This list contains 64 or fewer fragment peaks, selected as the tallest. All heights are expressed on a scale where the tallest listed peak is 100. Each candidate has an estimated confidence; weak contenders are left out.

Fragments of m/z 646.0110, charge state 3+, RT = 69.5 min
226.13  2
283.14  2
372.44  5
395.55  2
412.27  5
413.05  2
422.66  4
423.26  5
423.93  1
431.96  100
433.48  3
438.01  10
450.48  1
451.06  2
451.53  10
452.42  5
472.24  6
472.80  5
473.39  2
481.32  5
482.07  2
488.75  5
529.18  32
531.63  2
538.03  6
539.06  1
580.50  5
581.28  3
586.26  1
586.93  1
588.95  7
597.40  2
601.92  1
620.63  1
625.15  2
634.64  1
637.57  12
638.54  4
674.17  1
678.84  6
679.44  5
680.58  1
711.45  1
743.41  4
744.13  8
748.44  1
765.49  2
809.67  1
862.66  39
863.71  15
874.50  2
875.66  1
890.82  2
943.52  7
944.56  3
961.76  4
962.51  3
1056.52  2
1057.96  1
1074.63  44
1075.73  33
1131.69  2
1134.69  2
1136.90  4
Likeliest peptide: (tmtpro)-QM(ox)YMSLPQGEK(tmtpro) (prob. 85%); alternatively (tmtpro)-QMYM(ox)SLPQGEK(tmtpro) (prob. 10%)
Too few site-determining ions to place the modification firmly.
Precursor mass error: +1.1 ppm | Bonds covered: 5 of 10 | Precursor neutral mass: 1935.011 Da | Residues the ladder does not order: Q1-M4, P7-Q8, G9-E10
What each peak is, taking the likeliest candidate:
226.13  2 = ?
283.14  2 = ?
372.44  5 = ?
395.55  2 = ?
412.27  5 = ?
413.05  2 = ?
422.66  4 = ?
423.26  5 = ?
423.93  1 = ?
431.96  100 = y5^2
433.48  3 = ?
438.01  10 = b4^2
450.48  1 = ?
451.06  2 = ?
451.53  10 = y1
452.42  5 = ?
472.24  6 = ?
472.80  5 = ?
473.39  2 = ?
481.32  5 = b5^2
482.07  2 = ?
488.75  5 = ?
529.18  32 = b6-18^2
531.63  2 = ?
538.03  6 = b6^2
539.06  1 = ?
580.50  5 = ?
581.28  3 = ?
586.26  1 = ?
586.93  1 = ?
588.95  7 = ?
597.40  2 = ?
601.92  1 = ?
620.63  1 = ?
625.15  2 = ?
634.64  1 = ?
637.57  12 = y3
638.54  4 = y3 13C
674.17  1 = ?
678.84  6 = ?
679.44  5 = ?
680.58  1 = ?
711.45  1 = ?
743.41  4 = ?
744.13  8 = ?
748.44  1 = ?
765.49  2 = ?
809.67  1 = ?
862.66  39 = y5
863.71  15 = y5 13C
874.50  2 = b4
875.66  1 = b4 13C
890.82  2 = ?
943.52  7 = ?
944.56  3 = ?
961.76  4 = ?
962.51  3 = ?
1056.52  2 = ?
1057.96  1 = ?
1074.63  44 = b6
1075.73  33 = b6 13C
1131.69  2 = ?
1134.69  2 = ?
1136.90  4 = ?

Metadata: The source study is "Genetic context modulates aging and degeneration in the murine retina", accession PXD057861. Sample organism: Mus musculus. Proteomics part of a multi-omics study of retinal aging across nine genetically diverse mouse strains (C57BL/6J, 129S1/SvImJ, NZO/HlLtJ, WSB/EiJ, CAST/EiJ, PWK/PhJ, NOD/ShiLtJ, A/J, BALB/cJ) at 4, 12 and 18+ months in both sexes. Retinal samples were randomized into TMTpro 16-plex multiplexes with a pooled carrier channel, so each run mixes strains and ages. Sample details: material: retina; mixed conditions: nine mouse strains at 4, 12 and 18 months, both sexes, plus pooled carrier channel. Proteolytic enzyme: trypsin. Note that the data were acquired on Orbitrap Eclipse with CID fragmentation. Expect fragment mass errors of up to 0.5 m/z.